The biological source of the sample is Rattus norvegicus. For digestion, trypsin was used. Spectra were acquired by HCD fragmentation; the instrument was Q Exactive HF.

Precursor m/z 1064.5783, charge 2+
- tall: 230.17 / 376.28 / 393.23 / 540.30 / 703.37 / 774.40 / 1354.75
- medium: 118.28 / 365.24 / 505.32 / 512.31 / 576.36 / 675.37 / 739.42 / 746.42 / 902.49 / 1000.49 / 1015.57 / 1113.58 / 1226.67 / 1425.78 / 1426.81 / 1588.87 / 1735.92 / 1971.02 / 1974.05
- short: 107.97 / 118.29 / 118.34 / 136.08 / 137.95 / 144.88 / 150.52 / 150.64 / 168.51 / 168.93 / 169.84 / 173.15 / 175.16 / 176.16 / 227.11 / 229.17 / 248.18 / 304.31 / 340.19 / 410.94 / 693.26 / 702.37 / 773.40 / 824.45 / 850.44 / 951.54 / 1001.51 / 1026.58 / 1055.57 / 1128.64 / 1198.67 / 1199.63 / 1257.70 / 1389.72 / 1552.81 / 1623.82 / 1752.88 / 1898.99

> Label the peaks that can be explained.
774.40 (b4) | 1354.75 (y9) | 703.37 (b3) | 230.17 (whole tag) | 540.30 (b2) | 393.23 (b1) | 376.28 (y1) | 902.49 (y5) | 576.36 (y3) | 1425.78 (y10) | 739.42 (y4) | 505.32 (y2) | 1226.67 (b8) | 1113.58 (b7) | 1000.49 (b6) | 1588.87 (y11) | 365.24 (a1) | 1735.92 (y12) | 1015.57 (y6) | 675.37 (a3) | 512.31 (a2) | 1055.57 (precursor-H2O(2+)) | 1389.72 (b9) | 1128.64 (y7) | 1552.81 (b10) | 340.19 (int(PEL)) | 1623.82 (b11) | 1198.67 (a8) | 1257.70 (y8) | 136.08 (imm(Y)) | 1752.88 (b12) | 227.11 (int(PE))

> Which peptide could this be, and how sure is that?
[+229.1629]-YFYAPELLYYAEK[+229.1629] (0.99)

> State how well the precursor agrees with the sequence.
m/z (calc) = 1064.5740; error = +4.0 ppm.

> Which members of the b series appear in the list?
b1, b2, b3, b4, b6, b7, b8, b9, b10, b11 and b12.

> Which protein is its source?
Albumin (Alb, P02770), residues 172 to 184.